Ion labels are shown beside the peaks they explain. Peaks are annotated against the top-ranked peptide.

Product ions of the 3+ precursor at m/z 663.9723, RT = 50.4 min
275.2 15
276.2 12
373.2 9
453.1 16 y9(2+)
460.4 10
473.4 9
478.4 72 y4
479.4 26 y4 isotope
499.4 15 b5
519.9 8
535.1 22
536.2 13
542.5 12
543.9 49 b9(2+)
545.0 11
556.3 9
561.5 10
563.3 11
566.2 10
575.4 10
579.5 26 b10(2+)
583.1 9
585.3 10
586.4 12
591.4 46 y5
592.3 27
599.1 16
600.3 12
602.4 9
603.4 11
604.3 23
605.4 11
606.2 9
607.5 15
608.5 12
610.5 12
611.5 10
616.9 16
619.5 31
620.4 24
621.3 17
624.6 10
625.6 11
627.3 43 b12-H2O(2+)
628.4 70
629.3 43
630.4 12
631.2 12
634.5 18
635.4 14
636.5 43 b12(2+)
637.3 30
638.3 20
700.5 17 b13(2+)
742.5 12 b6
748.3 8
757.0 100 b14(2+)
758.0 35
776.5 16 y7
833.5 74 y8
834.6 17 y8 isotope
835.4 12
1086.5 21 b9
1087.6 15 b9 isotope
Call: LSLGQY[+79.9663]DNDAGGQLPFSK
Match confidence: 90%
Mods: phosphorylation on Y6
Chemical formula: C84H129N22O32P
Bonds covered: 8 of 17
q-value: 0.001
Measured neutral mass: 1988.895 Da

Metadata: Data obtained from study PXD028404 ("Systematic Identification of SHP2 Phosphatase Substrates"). The sample under study is from Homo sapiens. The study identifies direct substrates of the tyrosine phosphatase SHP2 (PTPN11) by combining three phosphoproteomic experiments in SHP2-knockout HEK293 cells re-expressing wild-type or substrate-trapping (C459S/D425A) SHP2 after EGF stimulation. The experiments are pull-down of the trapping mutant complex, global phosphotyrosine profiling, and an in vitro dephosphorylation assay of vanadate-released trapped substrates. DOK1 pull-downs were used for validation. The sample: strain: HEK293 SHP2 knockout; material: cells; genotype: wild-type SHP2; treatment: EGF; extract: global, PT66 phosphotyrosine antibody and PolyMAC enrichment. Digestion of the proteins employed trypsin. Measured on LTQ Orbitrap Velos (CID). Fragment m/z values are accurate only to about 0.5.